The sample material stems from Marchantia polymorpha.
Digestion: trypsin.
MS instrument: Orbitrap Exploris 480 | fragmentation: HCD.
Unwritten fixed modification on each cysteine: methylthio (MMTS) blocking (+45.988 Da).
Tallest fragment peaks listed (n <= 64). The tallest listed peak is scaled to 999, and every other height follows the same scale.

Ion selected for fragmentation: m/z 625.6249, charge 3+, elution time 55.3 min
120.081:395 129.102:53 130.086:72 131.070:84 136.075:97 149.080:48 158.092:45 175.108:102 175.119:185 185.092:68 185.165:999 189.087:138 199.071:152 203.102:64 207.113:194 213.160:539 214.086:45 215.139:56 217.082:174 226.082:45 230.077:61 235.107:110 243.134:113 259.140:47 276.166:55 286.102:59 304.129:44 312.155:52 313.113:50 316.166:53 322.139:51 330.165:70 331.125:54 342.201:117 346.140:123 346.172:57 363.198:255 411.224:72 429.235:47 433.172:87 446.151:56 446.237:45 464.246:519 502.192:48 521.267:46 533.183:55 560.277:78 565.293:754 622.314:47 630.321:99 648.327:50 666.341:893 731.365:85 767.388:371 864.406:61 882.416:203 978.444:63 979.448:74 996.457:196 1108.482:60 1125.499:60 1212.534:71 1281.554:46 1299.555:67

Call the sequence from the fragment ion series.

Precursor neutral mass is 1873.853 Da (m/z 625.6249, charge state 3+).

With water plus a proton (19.018) as the starting point, the y ladder from the C-terminus reads:
y1 175.119: +156.101 = R
y2 276.166: +101.047 = T
y3 363.198: +87.032 = S
y4 464.246: +101.048 = T
y5 565.293: +101.047 = T
y6 666.341: +101.048 = T
y7 767.388: +101.047 = T
y8 882.416: +115.028 = D
y9 996.457: +114.041 = N
y10 1125.499: +129.042 = E
y11 1212.534: +87.035 = S
y12 1299.555: +87.021 = S
Interval from the last y ion to the full peptide (MH+): 575.31 = unidentified residues

Start at 1.007 (a proton) and follow the b series from the N-terminus:
b2 213.160: +212.153 = a gap that could be L/I + V
b3 342.201: +129.041 = E
b4 429.235: +87.034 = S
b 1108.482: +679.247 = unidentified residues

b 429.235 plus y 1299.555 differs from the neutral mass plus two protons by 147.08 = F

Together the steps give [gap 212.153]ESFSSENDTTTTSTR, with each open stretch written as its mass.

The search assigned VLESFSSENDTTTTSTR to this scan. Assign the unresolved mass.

VL weighs 212.152, for the gap of 212.153.
Its calculated mass is 1873.854 Da, and the precursor gives 1873.853.

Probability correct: 99%
Ions assigned: 175.119 -> y1; 276.166 -> y2; 363.198 -> y3; 464.246 -> y4; 565.293 -> y5; 666.341 -> y6; 767.388 -> y7; 882.416 -> y8; 996.457 -> y9; 1125.499 -> y10; 1212.534 -> y11; 1299.555 -> y12; 213.160 -> b2; 342.201 -> b3; 429.235 -> b4; 1108.482 -> b10; 158.092 -> y1-NH3; 259.140 -> y2-NH3; 346.172 -> y3-NH3; 446.237 -> y4-H2O; 648.327 -> y6-H2O; 864.406 -> y8-H2O; 978.444 -> y9-H2O; 1281.554 -> y12-H2O; 411.224 -> b4-H2O; 185.165 -> a2; 175.108 -> internal-TT-CO; 185.092 -> internal-TT-H2O; 189.087 -> internal-TS; 199.071 -> internal-ES-H2O; 203.102 -> internal-TT; 207.113 -> internal-SF-CO; 215.139 -> internal-LE-CO; 217.082 -> internal-ES; 230.077 -> internal-ND; 235.107 -> internal-SF; 243.134 -> internal-LE; 304.129 -> internal-SFS-H2O; 312.155 -> internal-LES-H2O; 313.113 -> internal-SEN-H2O; 322.139 -> internal-SFS; 330.165 -> internal-LES; 331.125 -> internal-SEN; 446.151 -> internal-SEND; 120.081 -> F immonium; 979.448 -> y9-H2O isotope